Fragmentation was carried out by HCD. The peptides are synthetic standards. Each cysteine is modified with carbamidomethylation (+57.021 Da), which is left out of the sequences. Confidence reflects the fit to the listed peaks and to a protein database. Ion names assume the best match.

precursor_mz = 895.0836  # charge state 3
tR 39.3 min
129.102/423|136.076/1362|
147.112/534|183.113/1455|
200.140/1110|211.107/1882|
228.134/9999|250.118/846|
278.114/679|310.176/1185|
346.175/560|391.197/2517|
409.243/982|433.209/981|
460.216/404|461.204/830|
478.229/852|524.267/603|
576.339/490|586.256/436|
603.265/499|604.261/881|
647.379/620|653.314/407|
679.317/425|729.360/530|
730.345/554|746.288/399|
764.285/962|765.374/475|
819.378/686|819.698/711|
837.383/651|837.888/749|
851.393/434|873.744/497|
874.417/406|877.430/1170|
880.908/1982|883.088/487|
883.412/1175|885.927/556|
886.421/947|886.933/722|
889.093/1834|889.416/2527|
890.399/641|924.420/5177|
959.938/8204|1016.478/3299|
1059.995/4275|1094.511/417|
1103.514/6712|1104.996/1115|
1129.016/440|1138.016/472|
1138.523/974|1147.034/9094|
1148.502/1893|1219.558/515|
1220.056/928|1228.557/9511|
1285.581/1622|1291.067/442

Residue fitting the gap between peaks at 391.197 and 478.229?
The interval measures 87.032 and matches serine (S), residue mass 87.032.

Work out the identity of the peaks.
129.102 (y1-18), 136.076 (imm. Y), 147.112 (y1), 200.140 (a2), 211.107 (b2-17), 228.134 (b2), 250.118 (int. NY-28), 278.114 (int. NY), 310.176 (y2), 391.197 (b3), 409.243 (y3), 460.216 (b4-18), 461.204 (b4-17), 478.229 (b4), 524.267 (y4), 653.314 (y5), 765.374 (b7), 819.378 (b8-17), 837.383 (y13^2), 837.888 (y13^2+i), 880.908 (y14^2), 889.416 (parent-17^3), 924.420 (y15^2), 959.938 (y16^2), 1016.478 (y17^2), 1059.995 (y18^2), 1094.511 (y19-18^2), 1103.514 (y19^2), 1138.016 (b20^2), 1138.523 (y20-17^2), 1147.034 (y20^2), 1219.558 (y21-18^2), 1220.056 (y21-17^2), 1228.557 (y21^2), 1285.581 (y22^2)

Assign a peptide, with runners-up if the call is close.
LNYSSSLASSSEENRELYEDVYK
Est. probability: 0.99